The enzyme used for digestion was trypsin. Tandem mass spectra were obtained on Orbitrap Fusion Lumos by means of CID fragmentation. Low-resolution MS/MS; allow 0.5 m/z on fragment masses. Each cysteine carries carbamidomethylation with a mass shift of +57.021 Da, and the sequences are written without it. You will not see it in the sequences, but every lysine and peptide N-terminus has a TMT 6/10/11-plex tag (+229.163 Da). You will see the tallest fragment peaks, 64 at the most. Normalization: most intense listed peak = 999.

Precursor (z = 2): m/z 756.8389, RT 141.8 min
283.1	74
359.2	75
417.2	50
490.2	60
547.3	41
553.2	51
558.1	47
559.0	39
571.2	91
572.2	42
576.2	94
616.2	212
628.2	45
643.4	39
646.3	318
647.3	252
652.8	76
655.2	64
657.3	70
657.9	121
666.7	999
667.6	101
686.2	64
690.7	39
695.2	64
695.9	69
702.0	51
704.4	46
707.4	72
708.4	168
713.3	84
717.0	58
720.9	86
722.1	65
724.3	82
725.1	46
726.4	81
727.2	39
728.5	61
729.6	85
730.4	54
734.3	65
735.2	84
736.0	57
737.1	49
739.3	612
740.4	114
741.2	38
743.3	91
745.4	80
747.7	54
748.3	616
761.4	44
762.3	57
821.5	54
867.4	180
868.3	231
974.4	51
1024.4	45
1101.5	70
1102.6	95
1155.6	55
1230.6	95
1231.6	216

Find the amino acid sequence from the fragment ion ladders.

With a charge of 2+, the precursor at m/z 756.8389 amounts to 1511.663 Da as a neutral molecule.

The y-ion series, read from the C-terminus, with a start of 19.018 (water plus a proton):
y2 283.1: +264.1 = a gap that could be T + Y
y 655.2: +372.1 = perhaps W + W
y 867.4: +212.2 = a gap that could be D + P, or L/I + V
MH+ exceeds the last y ion by 645.3, corresponding to unidentified residues

The b ladder begins at 1.007 (a proton) and is read from the N-terminus:
b1 359.2: +358.2 = E with the terminal +229.16
b2 490.2: +131.0 = M
b3 547.3: +57.1 = G
b4 646.3: +99.0 = V
b5 761.4: +115.1 = D
b 1101.5: +340.1 = unidentified residues
b 1230.6: +129.1 = E
Going from the last b ion to the whole peptide (MH+ minus water): 264.1 = a gap that could be T + Y

Across the two ladders, b 761.4 to the complement of y 655.2: 97.1 = P
Across the two ladders, b 1101.5 to the complement of y 655.2: 243.0 = a gap that could be D + Q, or E + N, or G + W, or R + S

That gives EMGVDP{243.0}E{264.1}; these steps do not settle the rest.

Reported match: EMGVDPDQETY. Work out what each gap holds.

243.0 Da is DQ, whose residues add up to 243.086.
264.1 Da is TY, whose residues add up to 264.111.
The whole peptide comes to 1511.665 Da, against 1511.663 measured.

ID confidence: 0.99
Ions assigned:
- y2, 283.1
- y5, 655.2
- y7, 867.4
- b1, 359.2
- b2, 490.2
- b3, 547.3
- b4, 646.3
- b5, 761.4
- b8, 1101.5
- b9, 1230.6
- y6-18, 734.3
- b4-18, 628.2
- b5-18, 743.3
- precursor-18^2, 748.3